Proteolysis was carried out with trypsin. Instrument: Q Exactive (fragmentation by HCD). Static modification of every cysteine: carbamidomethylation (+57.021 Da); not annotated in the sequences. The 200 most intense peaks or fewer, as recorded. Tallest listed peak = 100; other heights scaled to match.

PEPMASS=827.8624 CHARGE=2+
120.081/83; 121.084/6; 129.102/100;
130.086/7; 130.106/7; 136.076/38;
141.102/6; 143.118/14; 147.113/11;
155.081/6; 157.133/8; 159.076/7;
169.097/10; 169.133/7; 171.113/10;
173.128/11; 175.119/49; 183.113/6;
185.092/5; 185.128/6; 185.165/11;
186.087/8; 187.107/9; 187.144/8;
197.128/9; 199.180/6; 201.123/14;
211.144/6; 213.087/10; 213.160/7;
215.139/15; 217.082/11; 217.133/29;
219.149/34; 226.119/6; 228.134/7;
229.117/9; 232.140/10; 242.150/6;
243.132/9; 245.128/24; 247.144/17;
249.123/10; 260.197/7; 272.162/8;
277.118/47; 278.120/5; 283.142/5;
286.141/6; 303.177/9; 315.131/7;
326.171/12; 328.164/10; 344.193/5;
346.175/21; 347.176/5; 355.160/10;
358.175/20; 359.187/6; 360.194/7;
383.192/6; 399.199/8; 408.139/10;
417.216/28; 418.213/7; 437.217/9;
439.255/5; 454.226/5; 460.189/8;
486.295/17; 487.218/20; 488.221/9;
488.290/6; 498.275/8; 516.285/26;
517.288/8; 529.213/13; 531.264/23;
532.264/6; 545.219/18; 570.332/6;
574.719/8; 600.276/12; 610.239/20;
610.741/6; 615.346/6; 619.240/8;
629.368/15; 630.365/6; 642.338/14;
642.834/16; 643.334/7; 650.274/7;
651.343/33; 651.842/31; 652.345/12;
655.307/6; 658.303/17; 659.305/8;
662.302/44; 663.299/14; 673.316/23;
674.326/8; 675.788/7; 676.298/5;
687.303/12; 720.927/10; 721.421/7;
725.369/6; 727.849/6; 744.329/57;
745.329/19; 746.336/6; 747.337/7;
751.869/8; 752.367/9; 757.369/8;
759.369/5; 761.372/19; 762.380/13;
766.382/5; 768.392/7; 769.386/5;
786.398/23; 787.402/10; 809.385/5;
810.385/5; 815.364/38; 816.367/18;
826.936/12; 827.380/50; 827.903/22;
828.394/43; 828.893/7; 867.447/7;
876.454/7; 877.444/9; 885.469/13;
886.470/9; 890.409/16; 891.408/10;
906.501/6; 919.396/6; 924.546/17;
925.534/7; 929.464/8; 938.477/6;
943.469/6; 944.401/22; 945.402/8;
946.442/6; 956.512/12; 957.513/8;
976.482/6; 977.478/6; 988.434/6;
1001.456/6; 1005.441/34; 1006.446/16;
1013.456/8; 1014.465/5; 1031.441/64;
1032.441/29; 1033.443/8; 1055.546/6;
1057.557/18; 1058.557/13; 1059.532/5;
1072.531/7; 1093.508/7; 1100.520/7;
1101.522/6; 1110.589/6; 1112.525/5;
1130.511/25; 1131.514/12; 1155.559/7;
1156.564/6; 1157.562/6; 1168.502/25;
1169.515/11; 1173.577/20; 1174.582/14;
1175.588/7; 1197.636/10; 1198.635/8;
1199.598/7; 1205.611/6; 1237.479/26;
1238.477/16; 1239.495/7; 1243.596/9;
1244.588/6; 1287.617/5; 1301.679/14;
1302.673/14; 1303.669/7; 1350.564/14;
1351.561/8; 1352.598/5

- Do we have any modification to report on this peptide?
  Yes, this peptide has cyclisation to pyroglutamate on the N-terminus.

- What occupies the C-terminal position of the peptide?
  Arginine, written R.

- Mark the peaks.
  120.081 -> immonium F; 175.119 -> y1; 662.302 -> y5; 136.076 -> immonium Y; 1005.441 -> y8; 417.216 -> y3; 1168.502 -> y9; 531.264 -> y4; 487.218 -> b4; 358.175 -> b3; 761.372 -> y6; 1006.446 -> y8 isotope; 890.409 -> y7; 663.299 -> y5 isotope; 762.380 -> y6 isotope; 1169.515 -> y9 isotope; 891.408 -> y7 isotope; 408.139 -> internal EYD; 488.221 -> b4 isotope; 303.177 -> y2; 183.113 -> a2; 532.264 -> y4 isotope; 121.084 -> immonium F isotope

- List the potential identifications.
  [Gln->pyro-Glu]-QVFEYDEVMNNQR
Certainty: 99%

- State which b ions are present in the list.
  b3 and b4.

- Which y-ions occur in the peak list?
  y1, y2, y3, y4, y5, y6, y7, y8 and y9.

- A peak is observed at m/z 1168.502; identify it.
  m/z 1168.502 = y9; the last 9 residues (YDEVMNNQR), charge 1+.